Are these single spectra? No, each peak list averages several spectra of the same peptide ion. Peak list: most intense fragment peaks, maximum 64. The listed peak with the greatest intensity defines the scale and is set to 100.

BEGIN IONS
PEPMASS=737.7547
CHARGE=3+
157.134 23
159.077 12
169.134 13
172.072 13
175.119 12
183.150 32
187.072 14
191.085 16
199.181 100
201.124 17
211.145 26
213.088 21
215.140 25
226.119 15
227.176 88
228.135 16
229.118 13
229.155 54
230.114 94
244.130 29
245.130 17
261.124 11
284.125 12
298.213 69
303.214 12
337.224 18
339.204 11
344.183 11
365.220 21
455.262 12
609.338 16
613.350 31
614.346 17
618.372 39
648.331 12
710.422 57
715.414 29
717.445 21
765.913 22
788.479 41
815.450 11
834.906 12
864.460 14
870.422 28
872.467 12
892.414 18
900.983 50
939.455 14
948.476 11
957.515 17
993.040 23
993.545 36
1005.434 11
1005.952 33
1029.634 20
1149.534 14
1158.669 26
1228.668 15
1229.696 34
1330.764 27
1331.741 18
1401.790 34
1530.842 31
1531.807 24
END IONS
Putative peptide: ILALGNVEATAEQIAVW[Oxidation]LRK, probability 99%
Calculated mass: 2210.2423 Da
Share of listed intensity explained: 50%
Taxon: Escherichia coli
Residues the ladder does not order: Q13-I14, W17-L18, R19-K20
Fragment ions: 199.18: a2; 227.18: b2; 298.21: b3; 900.98: y16++; 788.48: y6; 618.37: y4; 993.55: y18++ 13C; 1401.79: y12; 1229.70: y10; 1530.84: y13; 244.13: internal ATA; 1330.76: y11; 1158.67: y9; 993.04: y18++; 765.91: y13++; 717.45: y5; 1029.63: y8; 201.12: internal VE-CO; 957.52: y17++; 226.12: internal ATA-H2O; 864.46: b9-NH3; 229.12: internal VE; 172.07: internal GN; 872.47: y15++; 303.21: y2; 815.45: y14++

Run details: The sample was prepared from Escherichia coli. Fragmentation was carried out by HCD.